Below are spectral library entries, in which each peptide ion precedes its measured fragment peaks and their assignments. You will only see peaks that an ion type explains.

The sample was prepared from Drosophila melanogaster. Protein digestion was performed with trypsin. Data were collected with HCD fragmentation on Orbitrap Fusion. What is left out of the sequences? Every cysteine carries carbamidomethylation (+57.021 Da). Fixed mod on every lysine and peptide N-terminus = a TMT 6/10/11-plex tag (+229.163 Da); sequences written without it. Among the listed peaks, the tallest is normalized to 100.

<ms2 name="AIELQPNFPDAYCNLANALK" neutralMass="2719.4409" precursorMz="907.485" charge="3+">
<mz>1142.644 1132.631 1114.639 995.575 784.475 756.482 745.477 674.440 656.418 560.397 543.334 489.360 447.188 376.275 359.171 301.207 284.124 275.080 230.170 228.134 213.087 212.103 185.092 136.076 133.043 120.081</mz>
<intensity>13 16 11 13 100 10 36 37 46 15 58 21 8 74 11 9 21 9 46 9 19 28 7 36 8 35</intensity>
<ann>"b8" "y8" "a8" "b7" "b5" "a5" "y5" "y4" "b4" "y3" "b3" "y2" "PDAY internal" "y1" "PNF internal" "b1" "PDA internal" "CN internal" "intact tag" "NL internal" "PD internal" "PN internal" "PD-CO internal" "immonium Y" "immonium C(cam)" "immonium F"</ann>
</ms2>
Confidence: very high, 99%

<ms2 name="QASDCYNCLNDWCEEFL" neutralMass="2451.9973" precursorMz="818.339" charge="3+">
<mz>1570.652 1553.617 1228.487 1200.495 1068.459 954.418 926.426 791.354 763.359 631.325 516.298 503.192 476.159 429.266 419.123 416.157 401.112 388.165 358.229 347.117 343.161 290.080 279.170 278.113 275.080 274.120 262.085 259.092 246.127 241.081 231.097 230.170 230.077 228.134 203.066 159.091 136.076 133.043 132.102 120.081</mz>
<intensity>4 3 6 3 12 10 7 31 12 27 11 2 2 9 6 3 2 2 13 2 3 11 13 4 2 3 4 4 4 3 2 8 3 2 1 25 38 18 8 100</intensity>
<ann>"b11" "b11-NH3" "b8" "a8" "b7" "b6" "a6" "b5" "a5" "b4" "b3" "CLND internal" "WCE internal" "b2" "CEE internal" "NDW internal" "CEE-H2O internal" "NCL internal" "b1" "WC internal" "LND internal" "CE internal" "y2" "YN internal" "NC internal" "CL internal" "CE-CO internal" "EE internal" "CL-CO internal" "EE-H2O internal" "EE-CO internal" "intact tag" "ND internal" "LN internal" "SD internal" "immonium W" "immonium Y" "immonium C(cam)" "y1" "immonium F"</ann>
</ms2>
Confidence: very high, 99%